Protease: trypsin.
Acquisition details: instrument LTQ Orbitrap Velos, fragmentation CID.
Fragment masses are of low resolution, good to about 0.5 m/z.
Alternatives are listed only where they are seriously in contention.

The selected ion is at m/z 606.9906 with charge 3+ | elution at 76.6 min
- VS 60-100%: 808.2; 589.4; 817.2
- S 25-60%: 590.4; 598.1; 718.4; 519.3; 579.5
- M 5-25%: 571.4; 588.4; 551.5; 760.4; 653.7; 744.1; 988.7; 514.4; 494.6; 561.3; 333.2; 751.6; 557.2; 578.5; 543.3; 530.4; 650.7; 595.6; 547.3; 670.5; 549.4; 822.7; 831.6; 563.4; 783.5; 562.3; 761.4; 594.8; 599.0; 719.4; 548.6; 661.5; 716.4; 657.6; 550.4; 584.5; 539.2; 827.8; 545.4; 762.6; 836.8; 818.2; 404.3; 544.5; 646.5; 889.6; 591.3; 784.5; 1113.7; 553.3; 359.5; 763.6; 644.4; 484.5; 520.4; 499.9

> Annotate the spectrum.
808.2 = y(15)-18(2+) | 817.2 = y(15)(2+) | 590.4 = y(6) | 718.4 = y(7) | 519.3 = y(5) | 551.5 = b(10)(2+) | 760.4 = b(7) or y(14)(2+) | 653.7 = y(12)(2+) | 744.1 = b(14)(2+) | 988.7 = b(9) | 514.4 = b(5) | 333.2 = y(3) | 751.6 = y(14)-18(2+) | 530.4 = y(10)(2+) | 831.6 = y(8) | 719.4 = y(7) isotope | 661.5 = b(6) | 404.3 = y(4) | 889.6 = b(8) | 591.3 = y(6) isotope | 520.4 = y(5) isotope

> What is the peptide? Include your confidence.
SVIDVFVEVLQADAGTR
Match probability: 99%

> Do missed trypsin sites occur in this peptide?
No missed sites.

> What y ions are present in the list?
y3, y4, y5, y6, y7, y8, y10, y12 and y15.

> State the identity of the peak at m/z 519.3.
At m/z 519.3: y(5), corresponding to the last 5 residues (DAGTR), charge 1+.